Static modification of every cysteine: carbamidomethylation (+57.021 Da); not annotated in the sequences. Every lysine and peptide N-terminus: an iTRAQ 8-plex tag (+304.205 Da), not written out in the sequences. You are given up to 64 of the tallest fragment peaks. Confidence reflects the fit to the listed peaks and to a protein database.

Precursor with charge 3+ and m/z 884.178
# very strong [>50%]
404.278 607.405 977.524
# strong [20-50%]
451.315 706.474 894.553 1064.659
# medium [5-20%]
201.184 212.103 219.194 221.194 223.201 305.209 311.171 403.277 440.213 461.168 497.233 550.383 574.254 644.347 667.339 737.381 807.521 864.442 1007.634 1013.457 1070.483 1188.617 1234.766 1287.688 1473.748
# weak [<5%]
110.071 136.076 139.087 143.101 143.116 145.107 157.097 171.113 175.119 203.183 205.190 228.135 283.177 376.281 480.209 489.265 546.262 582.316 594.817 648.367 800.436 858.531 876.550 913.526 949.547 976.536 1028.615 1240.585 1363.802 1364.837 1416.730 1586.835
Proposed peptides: {"VPM(+15.99)TDIPNVEGLGLSTVGVK": 0.90}
Elemental formula: C103[13C]14H200N28[15N]2O36S | Calculated mass: 2649.4873 Da | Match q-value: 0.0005 | Protein's organism: Phaeodactylum tricornutum | Precursor neutral mass: 2649.512 Da | Order not fixed by the main ion series: P2-M3, T4-D5, P7-N8
Identified fragments: [(143.116, "int(GL-CO)"), (157.097, "int(VG)"), (171.113, "int(GL)"), (212.103, "int(PN)"), (228.135, "int(GLG)"), (305.209, "intact tag"), (311.171, "int(PNV)"), (376.281, "a1"), (404.278, "b1"), (440.213, "int(DIPN)"), (451.315, "y1"), (461.168, "int(PM(+15.99)TD)"), (497.233, "int(PNVEG)"), (550.383, "y2"), (574.254, "int(PM(+15.99)TDI)"), (607.405, "y3"), (648.367, "b3"), (706.474, "y4"), (807.521, "y5"), (864.442, "b5"), (876.550, "y6-H2O"), (894.553, "y6"), (913.526, "b6-CH4SO"), (977.524, "b6"), (1007.634, "y7"), (1064.659, "y8"), (1188.617, "b8"), (1234.766, "y10"), (1287.688, "b9"), (1363.802, "y11"), (1416.730, "b10"), (1473.748, "b11"), (1586.835, "b12")]

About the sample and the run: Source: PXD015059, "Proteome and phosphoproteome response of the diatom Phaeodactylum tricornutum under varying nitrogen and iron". The biological source of the sample is Phaeodactylum tricornutum. Sample conditions: material: cells. The digesting enzyme was trypsin. Instrument for these spectra: LTQ Orbitrap Velos.